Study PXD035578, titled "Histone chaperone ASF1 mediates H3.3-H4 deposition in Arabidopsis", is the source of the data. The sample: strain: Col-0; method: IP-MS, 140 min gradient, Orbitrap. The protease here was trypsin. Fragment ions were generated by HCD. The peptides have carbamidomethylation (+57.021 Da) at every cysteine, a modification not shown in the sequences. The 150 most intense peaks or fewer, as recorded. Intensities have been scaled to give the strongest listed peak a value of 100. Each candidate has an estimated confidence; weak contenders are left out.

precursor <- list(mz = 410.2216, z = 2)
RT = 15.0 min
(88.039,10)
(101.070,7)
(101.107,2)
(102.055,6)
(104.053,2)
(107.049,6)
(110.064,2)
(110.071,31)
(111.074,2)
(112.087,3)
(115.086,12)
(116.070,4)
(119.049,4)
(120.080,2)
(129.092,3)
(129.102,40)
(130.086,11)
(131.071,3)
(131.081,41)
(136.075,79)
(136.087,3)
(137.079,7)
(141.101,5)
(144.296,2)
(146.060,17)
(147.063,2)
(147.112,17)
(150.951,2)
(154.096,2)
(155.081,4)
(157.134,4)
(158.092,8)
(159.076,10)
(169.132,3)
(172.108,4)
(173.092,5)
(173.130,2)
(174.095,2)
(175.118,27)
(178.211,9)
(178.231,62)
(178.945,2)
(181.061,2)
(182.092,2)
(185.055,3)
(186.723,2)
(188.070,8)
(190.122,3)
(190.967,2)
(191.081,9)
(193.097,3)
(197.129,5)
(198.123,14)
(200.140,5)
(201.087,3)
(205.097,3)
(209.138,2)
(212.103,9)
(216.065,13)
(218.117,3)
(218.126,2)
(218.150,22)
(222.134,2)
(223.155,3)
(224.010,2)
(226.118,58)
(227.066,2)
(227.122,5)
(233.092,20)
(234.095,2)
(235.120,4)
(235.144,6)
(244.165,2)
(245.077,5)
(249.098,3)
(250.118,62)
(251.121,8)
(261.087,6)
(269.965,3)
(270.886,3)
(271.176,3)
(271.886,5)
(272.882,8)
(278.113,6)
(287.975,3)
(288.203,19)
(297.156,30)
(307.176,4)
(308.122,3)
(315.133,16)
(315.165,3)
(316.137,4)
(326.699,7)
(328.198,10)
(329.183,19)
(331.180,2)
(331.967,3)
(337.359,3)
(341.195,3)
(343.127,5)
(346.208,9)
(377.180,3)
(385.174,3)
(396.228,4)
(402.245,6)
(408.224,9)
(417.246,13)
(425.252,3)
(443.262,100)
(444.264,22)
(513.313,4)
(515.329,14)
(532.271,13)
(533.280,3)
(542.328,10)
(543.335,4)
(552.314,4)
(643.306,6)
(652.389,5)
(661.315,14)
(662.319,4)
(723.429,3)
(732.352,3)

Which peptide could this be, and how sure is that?
NYVPQAK (90%)

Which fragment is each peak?
101.070 is imm Q, 101.107 is imm K, 129.102 is y1-H2O+, 130.086 is y1-NH3+, 136.075 is imm Y, 137.079 is imm Y isotope, 147.112 is y1+, 200.140 is y2-H2O+, 218.150 is y2+, 222.134 is y4++, 250.118 is a2+, 251.121 is a2+ isotope, 261.087 is b2-NH3+, 278.113 is b2+, 297.156 is PQA internal, 328.198 is y3-H2O+, 329.183 is y3-NH3+, 346.208 is y3+, 377.180 is b3+, 425.252 is y4-H2O+, 443.262 is y4+, 444.264 is y4+ isotope, 542.328 is y5+, 543.335 is y5+ isotope